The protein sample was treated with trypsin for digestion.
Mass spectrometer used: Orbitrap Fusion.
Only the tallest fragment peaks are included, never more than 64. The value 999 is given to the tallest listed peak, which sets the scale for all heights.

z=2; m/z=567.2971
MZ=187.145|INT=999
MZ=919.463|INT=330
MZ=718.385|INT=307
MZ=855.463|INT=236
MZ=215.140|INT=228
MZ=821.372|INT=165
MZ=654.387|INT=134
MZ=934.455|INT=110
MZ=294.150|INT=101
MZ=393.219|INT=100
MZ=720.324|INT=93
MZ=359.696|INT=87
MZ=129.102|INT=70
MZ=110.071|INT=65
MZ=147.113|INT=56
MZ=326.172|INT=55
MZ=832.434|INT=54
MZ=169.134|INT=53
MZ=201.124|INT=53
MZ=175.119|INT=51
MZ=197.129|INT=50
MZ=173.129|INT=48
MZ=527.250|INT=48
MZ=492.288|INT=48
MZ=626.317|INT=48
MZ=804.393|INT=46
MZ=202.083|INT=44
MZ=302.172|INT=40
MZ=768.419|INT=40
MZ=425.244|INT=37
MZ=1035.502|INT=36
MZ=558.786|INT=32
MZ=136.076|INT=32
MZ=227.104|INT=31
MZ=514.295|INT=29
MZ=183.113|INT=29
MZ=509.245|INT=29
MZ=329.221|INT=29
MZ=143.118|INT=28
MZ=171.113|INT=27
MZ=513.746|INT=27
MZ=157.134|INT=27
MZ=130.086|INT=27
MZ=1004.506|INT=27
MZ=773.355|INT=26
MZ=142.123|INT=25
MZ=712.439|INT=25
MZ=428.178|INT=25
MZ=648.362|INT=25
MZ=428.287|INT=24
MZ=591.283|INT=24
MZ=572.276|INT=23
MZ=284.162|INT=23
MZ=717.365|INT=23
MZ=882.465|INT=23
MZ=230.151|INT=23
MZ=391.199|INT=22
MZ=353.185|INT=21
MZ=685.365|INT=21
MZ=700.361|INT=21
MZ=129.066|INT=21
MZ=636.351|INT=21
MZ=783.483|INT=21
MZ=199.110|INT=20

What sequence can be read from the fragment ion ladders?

At charge 2+, a precursor m/z of 567.2971 gives a neutral mass of 1132.580 Da.

y series (read from the C-terminus; start 19.018, water plus a proton):
y1 147.113: +128.095 = K
y2 294.150: +147.037 = M(+15.99)
y3 393.219: +99.069 = V
y4 492.288: +99.069 = V
y6 718.385: +226.097 = a mass that would fit E + P
y7 832.434: +114.049 = N
y8 919.463: +87.029 = S
Going from the last y ion to the whole peptide (MH+): 214.12 = a mass that would fit L/I + T

b ions in order from the N-terminus, measured from a proton (1.007):
b2 215.140: +214.133 = a mass that would fit L/I + T
b3 302.172: +87.032 = S

From these steps alone: <gap 214.133>SN<gap 226.097>VVM(ox)K.

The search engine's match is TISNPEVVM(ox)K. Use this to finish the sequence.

TI accounts for the 214.133 gap (calc. 214.132).
PE accounts for the 226.097 gap (calc. 226.095).
Whole peptide: calculated 1132.580 Da, measured 1132.580.

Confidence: 99%
Explained peaks: a2 187.15, y8 919.46, y6 718.39, y8-64 855.46, b2 215.14, y6-64 654.39, y2 294.15, y3 393.22, y6^2 359.70, y1-18 129.10, y1 147.11, int(PEV) 326.17, y7 832.43, b2-18 197.13, y4 492.29, int(SN) 202.08, b3 302.17, int(PEVV) 425.24, prec-17^2 558.79, int(PE) 227.10, y3-64 329.22, y1-17 130.09, int(SNPE) 428.18, y4-64 428.29, int(PEVVM(ox)) 572.28, b3-18 284.16, y2-64 230.15, int(PE-28) 199.11
Likely interfering peptide: VTLTSEEEAR, 2+, precursor 567.79. Ions: y1 175.12, b2 201.12, y6 720.32, y7 821.37, y8 934.46, y9 1035.50